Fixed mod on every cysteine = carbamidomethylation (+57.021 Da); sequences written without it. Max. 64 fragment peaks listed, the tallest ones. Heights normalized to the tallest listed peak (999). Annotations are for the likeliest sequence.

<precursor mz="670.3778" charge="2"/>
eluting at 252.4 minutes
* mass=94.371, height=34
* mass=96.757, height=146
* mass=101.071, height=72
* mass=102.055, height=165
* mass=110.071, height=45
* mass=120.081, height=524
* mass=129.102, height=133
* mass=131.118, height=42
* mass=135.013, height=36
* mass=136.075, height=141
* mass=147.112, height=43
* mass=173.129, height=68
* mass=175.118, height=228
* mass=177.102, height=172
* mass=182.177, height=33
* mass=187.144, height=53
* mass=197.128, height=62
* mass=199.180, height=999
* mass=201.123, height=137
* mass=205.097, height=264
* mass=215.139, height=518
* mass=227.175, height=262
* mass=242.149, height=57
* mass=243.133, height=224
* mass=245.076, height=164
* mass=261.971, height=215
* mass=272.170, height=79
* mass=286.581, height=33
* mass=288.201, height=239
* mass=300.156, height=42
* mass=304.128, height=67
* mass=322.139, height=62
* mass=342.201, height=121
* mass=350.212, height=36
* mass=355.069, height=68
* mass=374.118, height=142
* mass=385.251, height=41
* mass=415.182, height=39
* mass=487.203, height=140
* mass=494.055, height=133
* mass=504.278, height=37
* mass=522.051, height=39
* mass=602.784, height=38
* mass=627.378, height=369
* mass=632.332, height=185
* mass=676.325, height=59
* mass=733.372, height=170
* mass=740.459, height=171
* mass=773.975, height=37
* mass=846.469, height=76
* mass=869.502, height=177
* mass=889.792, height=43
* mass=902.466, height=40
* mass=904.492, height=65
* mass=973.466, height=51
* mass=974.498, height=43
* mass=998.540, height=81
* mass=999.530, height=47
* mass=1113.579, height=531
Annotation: 175.118 y1 | 288.201 y2 | 627.378 y5 | 740.459 y6 | 869.502 y7 | 998.540 y8 | 1113.579 y9 | 227.175 b2 | 342.201 b3 | 199.180 a2 | 374.118 int. DEE | 487.203 int. IDEE | 102.055 E immonium
Candidate: IIDEELPLEIR
P(correct): 0.99
Lower-ranked matches: n/a
Elemental formula: C60H102N14O20; Calculated monoisotopic mass: 1338.7395 Da; Precursor mass error: +1.2 ppm; Bonds covered: 7 of 10

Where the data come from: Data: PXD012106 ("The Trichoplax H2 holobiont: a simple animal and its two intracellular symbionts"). Species: Trichoplax sp. H2. Sample conditions: material: whole animals. Proteolytic enzyme: trypsin. Instrument: Q Exactive; fragmentation: HCD.